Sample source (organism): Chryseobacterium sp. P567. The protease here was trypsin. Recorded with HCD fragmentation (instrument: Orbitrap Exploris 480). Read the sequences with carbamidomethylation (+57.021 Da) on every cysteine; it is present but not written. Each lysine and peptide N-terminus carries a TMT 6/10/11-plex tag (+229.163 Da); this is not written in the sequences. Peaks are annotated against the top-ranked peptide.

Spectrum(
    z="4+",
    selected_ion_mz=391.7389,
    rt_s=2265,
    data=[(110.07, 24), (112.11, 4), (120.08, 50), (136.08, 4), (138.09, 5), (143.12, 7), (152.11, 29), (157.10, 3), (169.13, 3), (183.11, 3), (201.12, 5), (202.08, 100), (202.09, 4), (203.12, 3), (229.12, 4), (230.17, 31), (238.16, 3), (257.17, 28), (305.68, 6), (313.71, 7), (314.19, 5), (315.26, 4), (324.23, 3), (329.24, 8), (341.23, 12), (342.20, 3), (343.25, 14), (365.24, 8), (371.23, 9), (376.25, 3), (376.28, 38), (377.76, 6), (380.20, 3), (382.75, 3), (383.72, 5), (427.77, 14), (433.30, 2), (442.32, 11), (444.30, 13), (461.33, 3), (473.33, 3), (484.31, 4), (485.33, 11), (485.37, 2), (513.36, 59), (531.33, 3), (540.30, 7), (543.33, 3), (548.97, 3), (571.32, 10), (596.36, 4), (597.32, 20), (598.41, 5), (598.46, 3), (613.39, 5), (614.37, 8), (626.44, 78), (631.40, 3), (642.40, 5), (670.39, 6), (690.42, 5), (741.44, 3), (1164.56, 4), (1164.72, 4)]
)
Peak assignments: 376.28: y1 +K; 257.17: y2 2+ +H; 313.71: y3 2+ +L; 741.44: y4 +D; 371.23: y4 2+; 427.77: y5 2+ +I; 484.31: y6 2+ +I; 540.30: b2 +YF; 597.32: b3 +G; 365.24: a1; 342.20: int(IID); 110.07: immonium H; 120.08: immonium F; 136.08: immonium Y; 230.17: tag ion
Matches: {"YFGIIDLHK": 0.99}
Modifications: only the fixed ones; Theoretical neutral mass: 1562.9226 Da; Error: +2.5 ppm; Explained intensity: 34%; Bonds covered: 7 of 8; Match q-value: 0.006